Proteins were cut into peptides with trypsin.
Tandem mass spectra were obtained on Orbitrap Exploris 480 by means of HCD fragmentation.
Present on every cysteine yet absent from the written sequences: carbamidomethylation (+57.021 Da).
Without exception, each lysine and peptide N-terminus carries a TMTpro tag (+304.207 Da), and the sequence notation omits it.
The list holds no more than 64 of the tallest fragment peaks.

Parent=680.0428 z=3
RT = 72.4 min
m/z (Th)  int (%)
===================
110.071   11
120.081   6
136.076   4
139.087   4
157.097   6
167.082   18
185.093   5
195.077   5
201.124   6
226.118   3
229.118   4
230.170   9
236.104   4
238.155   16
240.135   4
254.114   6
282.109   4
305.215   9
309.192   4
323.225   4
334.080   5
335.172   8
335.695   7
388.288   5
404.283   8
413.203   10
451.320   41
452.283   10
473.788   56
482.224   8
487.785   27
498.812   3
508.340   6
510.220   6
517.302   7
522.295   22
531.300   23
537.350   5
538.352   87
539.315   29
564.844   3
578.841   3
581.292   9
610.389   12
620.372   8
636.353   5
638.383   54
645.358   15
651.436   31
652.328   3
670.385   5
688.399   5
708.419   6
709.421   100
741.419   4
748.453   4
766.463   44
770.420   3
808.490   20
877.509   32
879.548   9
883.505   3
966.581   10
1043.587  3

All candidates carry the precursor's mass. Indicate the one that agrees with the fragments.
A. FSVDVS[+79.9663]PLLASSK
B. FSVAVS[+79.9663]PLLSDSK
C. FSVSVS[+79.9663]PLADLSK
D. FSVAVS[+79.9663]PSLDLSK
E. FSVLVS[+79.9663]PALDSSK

Selected: D, FSVAVS[+79.9663]PSLDLSK.

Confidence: 0.99
Matched peaks: 120.081 imm(F); 157.097 int(PS-CO); 167.082 int(PS-H2O); 185.093 int(PS); 201.124 int(SL); 229.118 int(LD); 305.215 tag ion; 413.203 int(PSLD); 451.320 y1; 452.283 b1; 538.352 y2; 539.315 b2; 610.389 a3; 620.372 b3-H2O; 638.383 b3; 651.436 y3; 709.421 b4; 748.453 y4-H2O; 766.463 y4; 808.490 b5; 877.509 b6-H3PO4; 879.548 y5; 966.581 y6